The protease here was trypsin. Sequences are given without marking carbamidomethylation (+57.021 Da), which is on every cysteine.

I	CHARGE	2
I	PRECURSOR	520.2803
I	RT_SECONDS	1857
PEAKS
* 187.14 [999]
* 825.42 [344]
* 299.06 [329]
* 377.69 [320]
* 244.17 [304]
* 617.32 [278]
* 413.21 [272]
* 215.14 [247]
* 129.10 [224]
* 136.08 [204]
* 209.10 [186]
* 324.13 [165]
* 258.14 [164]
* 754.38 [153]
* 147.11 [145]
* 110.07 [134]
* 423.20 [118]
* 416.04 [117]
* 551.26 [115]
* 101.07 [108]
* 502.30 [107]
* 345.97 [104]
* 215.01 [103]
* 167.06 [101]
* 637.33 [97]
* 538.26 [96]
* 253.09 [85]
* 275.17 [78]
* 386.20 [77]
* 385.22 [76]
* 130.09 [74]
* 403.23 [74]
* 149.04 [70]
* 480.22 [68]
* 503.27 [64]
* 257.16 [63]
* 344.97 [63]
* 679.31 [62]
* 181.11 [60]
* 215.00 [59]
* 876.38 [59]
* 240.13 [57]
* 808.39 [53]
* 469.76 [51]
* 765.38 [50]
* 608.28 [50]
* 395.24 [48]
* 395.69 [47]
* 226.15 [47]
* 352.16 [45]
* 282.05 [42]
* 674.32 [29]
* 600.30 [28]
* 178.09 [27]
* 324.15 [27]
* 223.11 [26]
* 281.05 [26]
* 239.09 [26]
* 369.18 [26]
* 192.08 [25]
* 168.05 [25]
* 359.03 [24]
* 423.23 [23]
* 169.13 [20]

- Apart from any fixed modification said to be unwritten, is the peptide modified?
  No modifications to list.

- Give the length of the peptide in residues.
  Its length is 9 residues.

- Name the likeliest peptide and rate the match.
  TIAHDVQQK
How sure: confident, 99%

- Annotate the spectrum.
  y1 = 147.11 | y2 = 275.17 | y3 = 403.23 | y4 = 502.30 | y5 = 617.32 | y6 = 754.38 | y6(2+) = 377.69 | y7 = 825.42 | y7(2+) = 413.21 | y8(2+) = 469.76 | b2 = 215.14 | b4 = 423.23 | b5 = 538.26 | b6 = 637.33 | b7 = 765.38 | y1-H2O = 129.10 | y1-NH3 = 130.09 | y2-H2O = 257.16 | y2-NH3 = 258.14 | y3-H2O = 385.22 | y3-NH3 = 386.20 | y5-NH3 = 600.30 | y6-NH3(2+) = 369.18 | y7-NH3 = 808.39 | a2 = 187.14 | a4 = 395.24 | AH-CO internal = 181.11 | AH internal = 209.10 | HD internal = 253.09 | AHD internal = 324.13 | HDV internal = 352.16 | AHDV internal = 423.20 | HDVQ internal = 480.22 | Imm-Q = 101.07 | Imm-H = 110.07

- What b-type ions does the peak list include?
  b2, b4, b5, b6 and b7.

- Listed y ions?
  y1, y2, y3, y4, y5, y6, y7 and y8.

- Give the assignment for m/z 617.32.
  m/z: 617.32 | Ion: y5 | Description: the last 5 residues (DVQQK), charge 1+

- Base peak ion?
  m/z 187.14, ion a2, the first 2 residues (TI), charge 1+, minus CO.